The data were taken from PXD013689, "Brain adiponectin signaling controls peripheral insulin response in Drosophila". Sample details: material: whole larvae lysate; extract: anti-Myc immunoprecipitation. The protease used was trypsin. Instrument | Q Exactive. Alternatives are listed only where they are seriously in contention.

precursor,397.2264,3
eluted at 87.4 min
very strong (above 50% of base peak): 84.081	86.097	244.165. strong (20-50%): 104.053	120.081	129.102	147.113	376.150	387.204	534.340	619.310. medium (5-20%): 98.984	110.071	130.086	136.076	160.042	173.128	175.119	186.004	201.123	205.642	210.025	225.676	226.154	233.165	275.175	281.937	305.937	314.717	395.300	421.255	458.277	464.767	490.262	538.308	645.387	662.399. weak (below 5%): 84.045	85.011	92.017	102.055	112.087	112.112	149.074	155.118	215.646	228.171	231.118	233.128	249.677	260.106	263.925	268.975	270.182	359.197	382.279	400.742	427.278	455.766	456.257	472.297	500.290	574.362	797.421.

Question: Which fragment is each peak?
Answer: 147.113 -> y1, 244.165 -> y2, 359.197 -> y3, 619.310 -> y5, 228.171 -> b2, 458.277 -> b4, 129.102 -> y1-18, 130.086 -> y1-17, 226.154 -> y2-18, 155.118 -> b3-18(2+), 376.150 -> internal PYD, 472.297 -> internal KVML, 84.081 -> K-17 immonium, 86.097 -> L/I immonium, 104.053 -> M immonium, 136.076 -> Y immonium

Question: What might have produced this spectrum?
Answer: VKVMLPYDPK
Estimated probability: 99%
Close rivals: none in contention

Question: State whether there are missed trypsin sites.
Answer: The count is 1, after K2.

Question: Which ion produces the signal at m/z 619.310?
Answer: At m/z 619.310: y5, corresponding to the last 5 residues (PYDPK), charge 1+.

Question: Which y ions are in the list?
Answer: y1, y2, y3 and y5.

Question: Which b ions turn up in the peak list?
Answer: b2 and b4.